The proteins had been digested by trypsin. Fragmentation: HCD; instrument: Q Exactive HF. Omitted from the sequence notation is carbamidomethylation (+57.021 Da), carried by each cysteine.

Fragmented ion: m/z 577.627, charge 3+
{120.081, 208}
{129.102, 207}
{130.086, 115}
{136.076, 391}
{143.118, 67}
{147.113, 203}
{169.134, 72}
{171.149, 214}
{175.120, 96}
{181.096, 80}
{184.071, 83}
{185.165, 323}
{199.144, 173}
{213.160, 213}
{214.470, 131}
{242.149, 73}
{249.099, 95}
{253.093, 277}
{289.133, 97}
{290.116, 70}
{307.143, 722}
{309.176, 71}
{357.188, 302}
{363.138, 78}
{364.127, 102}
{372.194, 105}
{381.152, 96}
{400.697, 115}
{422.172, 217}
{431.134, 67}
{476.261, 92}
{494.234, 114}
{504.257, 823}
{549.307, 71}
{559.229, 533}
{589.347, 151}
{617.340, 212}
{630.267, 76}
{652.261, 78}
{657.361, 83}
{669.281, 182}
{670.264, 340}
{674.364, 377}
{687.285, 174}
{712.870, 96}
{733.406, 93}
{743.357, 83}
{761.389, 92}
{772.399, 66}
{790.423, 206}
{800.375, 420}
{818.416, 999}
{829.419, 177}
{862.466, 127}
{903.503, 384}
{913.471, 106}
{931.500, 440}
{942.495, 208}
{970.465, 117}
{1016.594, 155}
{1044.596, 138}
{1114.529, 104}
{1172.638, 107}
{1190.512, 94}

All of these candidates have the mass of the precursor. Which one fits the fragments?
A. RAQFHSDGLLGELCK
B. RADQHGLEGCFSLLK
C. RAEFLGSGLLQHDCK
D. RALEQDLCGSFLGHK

Answer C: RAEFLGSGLLQHDCK. Matches (b and y ions) = 3 for A, 1 for B, 21 for C and 2 for D.

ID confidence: almost certain, 99%
Peak identities:
| m/z | ion |
|---|---|
| 147.113 | y1 |
| 307.143 | y2 |
| 422.172 | y3 |
| 559.229 | y4 |
| 687.285 | y5 |
| 800.375 | y6 |
| 400.697 | y6++ |
| 913.471 | y7 |
| 970.465 | y8 |
| 1114.529 | y10 |
| 357.188 | b3 |
| 504.257 | b4 |
| 617.340 | b5 |
| 309.176 | b5++ |
| 674.364 | b6 |
| 761.389 | b7 |
| 818.416 | b8 |
| 931.500 | b9 |
| 1044.596 | b10 |
| 1172.638 | b11 |
| 712.870 | b13++ |
| 129.102 | y1-H2O |
| 130.086 | y1-NH3 |
| 289.133 | y2-H2O |
| 290.116 | y2-NH3 |
| 669.281 | y5-H2O |
| 670.264 | y5-NH3 |
| 743.357 | y13-H2O++ |
| 372.194 | b7-H2O++ |
| 476.261 | a4 |
| 589.347 | a5 |
| 790.423 | a8 |
| 903.503 | a9 |
| 1016.594 | a10 |
| 242.149 | int(LQ) |
| 253.093 | int(HD) |
| 381.152 | int(QHD) |
| 494.234 | int(LQHD) |
| 120.081 | imm F |